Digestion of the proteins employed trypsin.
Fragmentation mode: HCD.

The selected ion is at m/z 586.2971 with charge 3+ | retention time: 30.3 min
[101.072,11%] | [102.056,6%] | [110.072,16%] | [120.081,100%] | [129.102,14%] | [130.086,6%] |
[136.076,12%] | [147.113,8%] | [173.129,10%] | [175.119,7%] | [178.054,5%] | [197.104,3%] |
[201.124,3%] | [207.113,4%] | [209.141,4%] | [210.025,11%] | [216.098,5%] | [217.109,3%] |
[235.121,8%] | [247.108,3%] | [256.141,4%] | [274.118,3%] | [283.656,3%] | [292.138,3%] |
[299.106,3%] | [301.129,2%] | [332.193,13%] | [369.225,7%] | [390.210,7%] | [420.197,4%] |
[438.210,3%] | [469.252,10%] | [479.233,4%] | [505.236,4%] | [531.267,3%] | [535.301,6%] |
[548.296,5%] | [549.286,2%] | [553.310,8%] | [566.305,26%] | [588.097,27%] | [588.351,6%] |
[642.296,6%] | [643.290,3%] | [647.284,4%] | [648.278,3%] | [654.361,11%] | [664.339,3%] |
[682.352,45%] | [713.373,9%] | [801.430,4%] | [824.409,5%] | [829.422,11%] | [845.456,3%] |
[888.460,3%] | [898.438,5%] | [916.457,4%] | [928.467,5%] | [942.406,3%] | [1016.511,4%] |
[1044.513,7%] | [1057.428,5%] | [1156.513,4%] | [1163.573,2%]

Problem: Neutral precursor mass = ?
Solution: First m/z − 1.00728, then × 3: 1755.869 Da.

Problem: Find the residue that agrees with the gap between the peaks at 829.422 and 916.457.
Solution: The match is serine (S): gap 87.035, residue mass 87.032.

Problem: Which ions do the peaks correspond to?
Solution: imm Q = 101.072; imm E = 102.056; imm H = 110.072; imm F = 120.081; y1-H2O = 129.102; y1-NH3 = 130.086; y1 = 147.113; int(SQ) = 216.098; int(PH) = 235.121; b2 = 256.141; y5++ = 283.656; int(PHG) = 292.138; y3 = 332.193; b3 = 369.225; int(PHGQ) = 420.197; y4 = 469.252; b5-H2O = 535.301; b5 = 553.310; y5 = 566.305; a6 = 654.361; b6-H2O = 664.339; b6 = 682.352; y6 = 713.373; a7 = 801.430; y7-NH3 = 824.409; b7 = 829.422; a8 = 888.460; b8-H2O = 898.438; b8 = 916.457; y8 = 928.467; a9 = 1016.511; b9 = 1044.513

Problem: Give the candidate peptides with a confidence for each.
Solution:
* [+42.0106]-GRLPSEFSQFPHGQK (very high)